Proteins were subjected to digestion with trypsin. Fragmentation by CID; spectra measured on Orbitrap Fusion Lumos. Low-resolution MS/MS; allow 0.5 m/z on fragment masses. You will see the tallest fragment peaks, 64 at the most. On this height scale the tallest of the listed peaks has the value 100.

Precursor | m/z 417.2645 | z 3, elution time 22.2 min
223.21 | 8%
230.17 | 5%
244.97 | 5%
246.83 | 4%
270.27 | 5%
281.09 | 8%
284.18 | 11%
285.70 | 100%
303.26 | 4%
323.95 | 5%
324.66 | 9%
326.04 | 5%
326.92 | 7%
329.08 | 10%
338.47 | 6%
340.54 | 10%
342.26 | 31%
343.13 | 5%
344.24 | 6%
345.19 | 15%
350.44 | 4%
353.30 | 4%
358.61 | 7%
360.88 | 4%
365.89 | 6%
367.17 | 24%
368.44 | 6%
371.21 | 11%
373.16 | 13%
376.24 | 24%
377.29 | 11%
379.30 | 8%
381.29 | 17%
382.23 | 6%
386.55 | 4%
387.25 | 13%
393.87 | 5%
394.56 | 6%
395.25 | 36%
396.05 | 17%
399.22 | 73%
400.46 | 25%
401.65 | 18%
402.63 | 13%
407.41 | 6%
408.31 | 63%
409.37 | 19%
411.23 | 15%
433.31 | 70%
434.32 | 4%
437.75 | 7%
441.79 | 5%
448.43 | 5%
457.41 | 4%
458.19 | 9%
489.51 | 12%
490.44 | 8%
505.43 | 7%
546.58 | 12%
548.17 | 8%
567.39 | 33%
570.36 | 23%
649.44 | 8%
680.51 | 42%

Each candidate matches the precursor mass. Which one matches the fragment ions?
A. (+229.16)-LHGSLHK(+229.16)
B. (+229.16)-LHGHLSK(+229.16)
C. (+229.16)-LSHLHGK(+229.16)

Best fit: C

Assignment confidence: 99%
What each peak is: 284.18 -> b3^2+, 285.70 -> y3^2+, 342.26 -> y4^2+, 376.24 -> y1, 433.31 -> y2, 434.32 -> y2 isotope, 437.75 -> b6^2+, 567.39 -> b3, 570.36 -> y3, 680.51 -> b4